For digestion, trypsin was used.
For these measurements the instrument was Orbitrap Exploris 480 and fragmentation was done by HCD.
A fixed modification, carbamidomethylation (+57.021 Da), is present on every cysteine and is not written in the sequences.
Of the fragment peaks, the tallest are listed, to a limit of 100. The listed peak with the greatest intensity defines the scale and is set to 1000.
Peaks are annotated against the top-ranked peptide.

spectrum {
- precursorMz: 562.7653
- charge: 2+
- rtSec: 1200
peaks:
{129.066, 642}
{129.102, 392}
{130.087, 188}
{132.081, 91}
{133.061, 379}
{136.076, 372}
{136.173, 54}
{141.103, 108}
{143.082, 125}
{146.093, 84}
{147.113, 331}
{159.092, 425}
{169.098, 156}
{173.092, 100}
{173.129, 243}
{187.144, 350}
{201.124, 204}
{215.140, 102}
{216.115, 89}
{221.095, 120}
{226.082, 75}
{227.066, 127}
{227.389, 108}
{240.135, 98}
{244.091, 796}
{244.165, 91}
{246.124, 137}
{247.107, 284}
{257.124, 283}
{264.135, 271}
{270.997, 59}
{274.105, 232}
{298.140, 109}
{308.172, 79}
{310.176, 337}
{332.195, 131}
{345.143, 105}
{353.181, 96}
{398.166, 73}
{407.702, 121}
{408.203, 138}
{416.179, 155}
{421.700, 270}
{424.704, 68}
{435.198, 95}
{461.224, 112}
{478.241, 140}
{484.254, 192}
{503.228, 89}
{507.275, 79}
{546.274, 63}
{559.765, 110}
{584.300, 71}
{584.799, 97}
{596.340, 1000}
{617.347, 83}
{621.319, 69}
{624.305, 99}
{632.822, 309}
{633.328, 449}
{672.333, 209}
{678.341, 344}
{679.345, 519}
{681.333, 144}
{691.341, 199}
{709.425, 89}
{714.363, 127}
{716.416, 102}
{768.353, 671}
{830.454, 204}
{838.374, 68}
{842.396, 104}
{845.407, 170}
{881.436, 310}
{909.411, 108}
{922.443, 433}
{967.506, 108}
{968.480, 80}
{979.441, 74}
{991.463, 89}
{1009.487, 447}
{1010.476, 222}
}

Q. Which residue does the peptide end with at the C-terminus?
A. Lysine, i.e. K.

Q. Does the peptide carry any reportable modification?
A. Negative.

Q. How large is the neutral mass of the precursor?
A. By the relation M = (m/z − 1.00728) × 2, M is 1123.516 Da.

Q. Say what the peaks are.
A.
m/z 147.11: y1
m/z 332.20: y4
m/z 624.31: y6
m/z 681.33: y7
m/z 768.35: y8
m/z 881.44: y9
m/z 1009.49: y10
m/z 244.09: b2
m/z 129.10: y1-H2O
m/z 130.09: y1-NH3
m/z 201.12: y2-NH3
m/z 226.08: b2-H2O
m/z 227.07: b2-NH3
m/z 136.08: Y immonium

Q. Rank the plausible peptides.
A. DQISGYEGGAK
Estimated probability: 99%

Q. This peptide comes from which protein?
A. Penicillin-binding protein 1A (mrcA, P02918, Escherichia coli), residues 761 to 771.

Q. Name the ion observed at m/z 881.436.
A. At m/z 881.436: y9, corresponding to the last 9 residues (ISGYEGGAK), charge 1+.

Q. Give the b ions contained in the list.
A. b2.